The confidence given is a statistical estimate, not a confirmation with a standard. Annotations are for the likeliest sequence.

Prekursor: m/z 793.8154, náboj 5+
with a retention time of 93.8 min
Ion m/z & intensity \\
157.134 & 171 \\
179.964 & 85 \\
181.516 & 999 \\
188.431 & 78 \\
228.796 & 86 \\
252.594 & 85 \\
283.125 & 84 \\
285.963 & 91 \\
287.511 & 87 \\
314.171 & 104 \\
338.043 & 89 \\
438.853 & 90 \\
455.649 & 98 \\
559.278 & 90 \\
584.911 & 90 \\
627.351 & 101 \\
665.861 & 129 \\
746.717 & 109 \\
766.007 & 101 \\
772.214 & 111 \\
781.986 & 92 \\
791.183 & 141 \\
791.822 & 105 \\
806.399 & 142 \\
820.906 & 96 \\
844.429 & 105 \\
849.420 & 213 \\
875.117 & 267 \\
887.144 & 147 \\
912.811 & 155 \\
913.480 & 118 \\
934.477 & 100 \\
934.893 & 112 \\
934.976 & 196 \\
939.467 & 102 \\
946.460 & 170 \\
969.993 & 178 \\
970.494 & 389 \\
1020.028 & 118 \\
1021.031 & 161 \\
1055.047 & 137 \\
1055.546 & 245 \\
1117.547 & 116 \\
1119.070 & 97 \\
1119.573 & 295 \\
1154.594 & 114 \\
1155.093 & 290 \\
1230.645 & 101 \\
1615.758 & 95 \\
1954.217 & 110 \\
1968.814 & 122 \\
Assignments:
y14^2	849.420
y16^2 +AV	934.477
y17^2 +A	969.993
y19^2 +AV	1055.047
y21^2 +GA	1119.070
y22^2 +A	1154.594
b3 +AIE	314.171
b10	1117.547
b11 +I	1230.645
a2	157.134
y16^2 13C	934.976
y17^2 13C	970.494
y19^2 13C	1055.546
y22^2 13C	1155.093
Likeliest peptide: AIEDTNLFVNILGSGLAGAAVAAVTTFTSENKDKEIER - 60%; else anything else - 40%

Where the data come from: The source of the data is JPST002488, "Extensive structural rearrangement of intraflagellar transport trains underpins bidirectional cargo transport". Sample origin: Chlamydomonas reinhardtii. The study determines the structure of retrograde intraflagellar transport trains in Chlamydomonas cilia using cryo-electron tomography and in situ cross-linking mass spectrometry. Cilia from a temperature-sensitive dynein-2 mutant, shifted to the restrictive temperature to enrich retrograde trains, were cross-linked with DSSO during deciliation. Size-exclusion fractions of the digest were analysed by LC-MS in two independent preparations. Conditions of this sample: strain: CC-4422 (dhc1b-3, mt+); genotype: dhc1b-3 temperature-sensitive dynein-2 heavy chain mutant; material: cilia; treatment: 34 °C for 10 hours, in situ DSSO cross-linking; medium: Tris-acetate-phosphate (TAP); extract: DSSO cross-linked peptides, size exclusion chromatography fraction; fraction: SEC B2. The peptides result from digestion with trypsin. The measurements were made on Orbitrap Eclipse.